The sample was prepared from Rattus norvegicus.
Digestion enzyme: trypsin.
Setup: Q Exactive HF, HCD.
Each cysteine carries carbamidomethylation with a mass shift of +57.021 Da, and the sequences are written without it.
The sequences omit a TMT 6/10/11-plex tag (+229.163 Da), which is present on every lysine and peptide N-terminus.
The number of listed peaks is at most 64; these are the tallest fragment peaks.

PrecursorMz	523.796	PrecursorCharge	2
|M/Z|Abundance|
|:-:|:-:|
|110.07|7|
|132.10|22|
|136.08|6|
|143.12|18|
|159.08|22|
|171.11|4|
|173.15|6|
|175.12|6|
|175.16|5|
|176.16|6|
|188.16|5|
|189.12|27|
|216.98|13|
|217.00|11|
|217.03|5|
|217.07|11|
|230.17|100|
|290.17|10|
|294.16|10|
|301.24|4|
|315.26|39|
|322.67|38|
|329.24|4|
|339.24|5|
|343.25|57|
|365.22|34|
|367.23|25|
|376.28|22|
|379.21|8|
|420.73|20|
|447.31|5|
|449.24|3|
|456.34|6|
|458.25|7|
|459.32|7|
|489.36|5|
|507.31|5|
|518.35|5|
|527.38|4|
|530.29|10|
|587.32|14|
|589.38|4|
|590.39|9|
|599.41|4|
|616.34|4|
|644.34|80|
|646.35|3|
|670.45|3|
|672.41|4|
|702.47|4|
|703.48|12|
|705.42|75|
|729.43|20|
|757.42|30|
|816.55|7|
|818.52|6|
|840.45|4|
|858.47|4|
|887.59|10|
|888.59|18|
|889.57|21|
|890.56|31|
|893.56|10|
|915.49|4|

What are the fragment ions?
110.07 is immonium H, 132.10 is y1, 136.08 is immonium Y, 171.11 is y2-H2O, 189.12 is y2, 230.17 is whole tag, 290.17 is y3, 322.67 is b4++, 339.24 is a1, 367.23 is b1, 379.21 is b5++, 420.73 is b6-H2O++, 449.24 is b7-H2O++, 458.25 is b7++, 530.29 is b2, 587.32 is b3, 616.34 is a4, 644.34 is b4, 729.43 is a5, 757.42 is b5, 840.45 is b6-H2O, 858.47 is b6, 915.49 is b7

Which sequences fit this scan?
HYGGLTGL (99%)

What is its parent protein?
Phosphoglycerate mutase 2 (Pgam2, P16290), residues 91 to 98; number of other genes with the same peptide: 1.

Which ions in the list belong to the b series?
b1, b2, b3, b4, b5, b6 and b7.

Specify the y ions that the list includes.
y1, y2 and y3.

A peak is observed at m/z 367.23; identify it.
The signal at m/z 367.23 is annotated b1: the first residue (H), charge 1+.